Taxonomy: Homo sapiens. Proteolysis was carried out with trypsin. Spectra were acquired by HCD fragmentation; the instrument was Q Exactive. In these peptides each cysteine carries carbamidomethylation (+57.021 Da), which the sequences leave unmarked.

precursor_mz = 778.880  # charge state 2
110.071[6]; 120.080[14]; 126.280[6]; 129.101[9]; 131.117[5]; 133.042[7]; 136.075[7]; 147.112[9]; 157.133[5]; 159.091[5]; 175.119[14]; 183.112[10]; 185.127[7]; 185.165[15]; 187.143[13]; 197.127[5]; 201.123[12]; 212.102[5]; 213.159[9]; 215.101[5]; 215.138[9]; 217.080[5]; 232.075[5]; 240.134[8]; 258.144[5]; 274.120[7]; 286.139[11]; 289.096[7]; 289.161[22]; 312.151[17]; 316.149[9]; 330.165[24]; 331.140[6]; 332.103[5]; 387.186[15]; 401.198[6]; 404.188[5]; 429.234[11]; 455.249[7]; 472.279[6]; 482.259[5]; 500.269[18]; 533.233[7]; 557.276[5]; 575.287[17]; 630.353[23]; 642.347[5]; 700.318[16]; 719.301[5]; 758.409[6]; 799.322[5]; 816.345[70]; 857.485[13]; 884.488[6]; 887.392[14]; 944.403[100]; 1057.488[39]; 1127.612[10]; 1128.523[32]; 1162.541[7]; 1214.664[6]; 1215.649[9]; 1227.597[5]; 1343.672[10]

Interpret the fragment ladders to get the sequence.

The precursor at m/z 778.880 with charge 2+ has a neutral mass of 1555.745 Da.

y ladder from the C-terminus, baseline water + proton = 19.018:
y1 175.119: +156.101 = R
y2 289.161: +114.042 = N
y3 404.188: +115.027 = D
y4 533.233: +129.045 = E
y ion 719.301: +186.068 = a gap that may be W, or A + D, or E + G (this step gives no order)
y ion 816.345: +97.044 = P
y ion 887.392: +71.047 = A
y ion 944.403: +57.011 = G
y ion 1057.488: +113.085 = L/I
y ion 1128.523: +71.035 = A
y ion 1227.597: +99.074 = V
From the last y ion up to MH+: 329.16 = unidentified residues

The b-ion series, read from the N-terminus, with a start of 1.007 (one proton):
b2 215.138: +214.131 = a gap that may be L/I + T (this step gives no order)
b3 330.165: +115.027 = D
b4 429.234: +99.069 = V
b5 500.269: +71.035 = A

Putting the steps together: <214.131>DVALGAP<186.068>EDNR. This is not a full sequence. L stands for leucine or isoleucine, which have the same mass.

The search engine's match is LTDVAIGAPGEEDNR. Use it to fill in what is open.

The gap of 214.131 is LT, calculated 214.132.
The gap of 186.068 is GE, calculated 186.064.
Calculated mass 1555.748 Da; observed 1555.745 Da.

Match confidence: almost certain
Peak annotations: 175.119: y1, 289.161: y2, 404.188: y3, 533.233: y4, 719.301: y6, 816.345: y7, 887.392: y8, 944.403: y9, 1057.488: y10, 1128.523: y11, 1227.597: y12, 215.138: b2, 330.165: b3, 429.234: b4, 500.269: b5, 799.322: y7-NH3, 197.127: b2-H2O, 312.151: b3-H2O, 482.259: b5-H2O, 187.143: a2, 472.279: a5, 157.133: int AI-CO, 185.127: int AI, 215.101: int DV, 217.080: int TD, 286.139: int DVA, 316.149: int TDV, 387.186: int TDVA